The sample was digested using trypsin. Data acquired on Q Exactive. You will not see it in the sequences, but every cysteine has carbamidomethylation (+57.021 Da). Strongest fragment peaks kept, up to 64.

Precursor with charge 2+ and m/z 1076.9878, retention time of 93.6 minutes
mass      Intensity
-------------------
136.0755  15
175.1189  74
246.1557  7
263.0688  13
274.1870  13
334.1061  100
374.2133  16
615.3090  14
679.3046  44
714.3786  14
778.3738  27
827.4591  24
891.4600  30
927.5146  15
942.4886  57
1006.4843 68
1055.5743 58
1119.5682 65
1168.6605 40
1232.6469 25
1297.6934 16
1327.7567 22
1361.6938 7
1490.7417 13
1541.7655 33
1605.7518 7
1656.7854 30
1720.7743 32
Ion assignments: 175.12 = y1, 263.07 = DM[Oxidation] internal, 274.19 = y2, 334.11 = b3, 615.31 = y5-64, 679.30 = y5, 714.38 = y6-64, 778.37 = y6, 827.46 = y7-64, 891.46 = y7, 942.49 = y8-64, 1006.48 = y8, 1055.57 = y9-64, 1119.57 = y9, 1168.66 = y10-64, 1232.65 = y10, 1297.69 = y11-64, 1361.69 = y11, 1490.74 = y12, 1541.77 = y13-64, 1605.75 = y13, 1656.79 = y14-64, 1720.77 = y14
Best candidate: ADM[Oxidation]VDDEELLDLVEM[Oxidation]EVR
Probability correct: 99%
PTMs: oxidation on M3 and oxidation on M15
Molecular formula: C88H145N21O37S2
Calculated mass: 2151.9552 Da
Explained intensity: 91%
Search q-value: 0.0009
Observed mass: 2151.961 Da